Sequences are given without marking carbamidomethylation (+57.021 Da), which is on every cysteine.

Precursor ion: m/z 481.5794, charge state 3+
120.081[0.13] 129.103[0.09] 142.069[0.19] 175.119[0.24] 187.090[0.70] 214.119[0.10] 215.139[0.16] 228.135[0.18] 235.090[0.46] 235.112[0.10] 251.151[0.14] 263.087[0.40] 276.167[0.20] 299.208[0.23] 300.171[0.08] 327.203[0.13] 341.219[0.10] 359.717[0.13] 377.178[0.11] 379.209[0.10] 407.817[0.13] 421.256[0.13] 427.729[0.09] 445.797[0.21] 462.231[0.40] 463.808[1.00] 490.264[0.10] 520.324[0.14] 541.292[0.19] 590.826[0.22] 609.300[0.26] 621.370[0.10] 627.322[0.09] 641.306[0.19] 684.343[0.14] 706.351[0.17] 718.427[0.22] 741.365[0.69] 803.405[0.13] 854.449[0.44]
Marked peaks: 175.119 = y1, 377.178 = y3, 490.264 = y4, 627.322 = y5, 684.343 = y6, 741.365 = y7, 854.449 = y8, 427.729 = y8^2, 541.292 = y11^2, 590.826 = y12^2, 263.087 = b2, 235.090 = a2, 214.119 = internal VGG, 228.135 = internal GGI, 327.203 = internal VGGI, 341.219 = internal GGIL
Putative IDs:
1) MMVGGILGGHLSDR, very high
Mods: none | Source protein: Organic anion transporter 7 (SLC22A9, Q8IVM8) | Location: 156-169 | Species: Homo sapiens | Measured neutral mass: 1441.716 Da

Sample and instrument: Sample origin: Homo sapiens. Fragmentation used: HCD.